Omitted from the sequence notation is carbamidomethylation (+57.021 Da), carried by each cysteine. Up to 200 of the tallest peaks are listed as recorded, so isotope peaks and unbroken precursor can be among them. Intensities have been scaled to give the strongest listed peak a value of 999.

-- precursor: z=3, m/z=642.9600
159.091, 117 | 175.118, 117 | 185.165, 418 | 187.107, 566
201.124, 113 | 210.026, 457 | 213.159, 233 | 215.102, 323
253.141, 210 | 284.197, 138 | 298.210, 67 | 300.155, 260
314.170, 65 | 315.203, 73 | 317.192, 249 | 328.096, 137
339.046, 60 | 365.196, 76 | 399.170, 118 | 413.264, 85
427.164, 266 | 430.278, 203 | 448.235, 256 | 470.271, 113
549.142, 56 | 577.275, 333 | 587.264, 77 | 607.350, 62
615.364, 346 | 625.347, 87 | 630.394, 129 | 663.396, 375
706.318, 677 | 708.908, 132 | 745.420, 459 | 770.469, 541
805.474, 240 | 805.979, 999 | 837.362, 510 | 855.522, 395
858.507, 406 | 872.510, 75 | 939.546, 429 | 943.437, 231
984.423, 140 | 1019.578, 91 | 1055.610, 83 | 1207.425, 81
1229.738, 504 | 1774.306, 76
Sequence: KLDDDLDQFMEEMAAR
Assignment confidence: near certain
Alternatives: nothing close
Modifications: none; Chemical formula: C80H127N21O30S2; Share of listed intensity explained: 21%; Bond coverage: 8 of 15; Observed mass: 1925.858 Da
Fragment assignments: y1 (175.118) | y3 (317.192) | y4 (448.235) | y5 (577.275) | b5 (587.264) | y6 (706.318) | y7 (837.362) | b8 (943.437) | y8 (984.423)

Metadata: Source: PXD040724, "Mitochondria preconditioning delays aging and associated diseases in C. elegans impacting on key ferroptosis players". The biological material was derived from Caenorhabditis elegans. Sample conditions: material: whole worms; extract: tryptic digest of worm lysate. The digest was prepared with trypsin. These spectra were measured on Q Exactive.